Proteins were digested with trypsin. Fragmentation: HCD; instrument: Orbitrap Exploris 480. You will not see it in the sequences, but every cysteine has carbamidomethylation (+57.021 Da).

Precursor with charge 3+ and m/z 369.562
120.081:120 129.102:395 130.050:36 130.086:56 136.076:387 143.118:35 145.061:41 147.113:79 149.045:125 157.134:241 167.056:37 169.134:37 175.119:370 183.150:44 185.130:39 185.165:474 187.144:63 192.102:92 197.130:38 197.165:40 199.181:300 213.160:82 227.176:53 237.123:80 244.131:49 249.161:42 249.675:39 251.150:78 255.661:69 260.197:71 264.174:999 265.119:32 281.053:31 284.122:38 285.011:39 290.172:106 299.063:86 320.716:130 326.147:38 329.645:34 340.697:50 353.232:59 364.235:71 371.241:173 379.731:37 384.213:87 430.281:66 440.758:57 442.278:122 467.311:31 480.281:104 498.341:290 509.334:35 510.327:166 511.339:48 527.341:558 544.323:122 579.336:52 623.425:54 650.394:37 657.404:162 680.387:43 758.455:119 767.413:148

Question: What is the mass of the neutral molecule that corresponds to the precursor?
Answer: 1105.664 Da [(m/z − 1.00728) × 3].

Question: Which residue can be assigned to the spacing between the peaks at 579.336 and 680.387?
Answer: With a residue mass of 101.048, threonine (T) matches the gap of 101.051.

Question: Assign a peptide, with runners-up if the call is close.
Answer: ILISTHAPVR (99%)

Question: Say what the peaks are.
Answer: {"175.119": "y1", "199.181": "a2", "227.176": "b2", "290.172": "y5^2+", "326.147": "int. STH", "340.697": "y6^2+", "353.232": "y3-18", "371.241": "y3", "384.213": "y7^2+", "440.758": "y8^2+", "442.278": "y4", "510.327": "b5-18", "579.336": "y5", "680.387": "y6", "767.413": "y7"}

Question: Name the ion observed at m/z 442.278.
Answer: m/z 442.278 corresponds to y4, i.e. the last 4 residues (APVR), charge 1+.

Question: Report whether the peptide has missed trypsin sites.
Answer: No.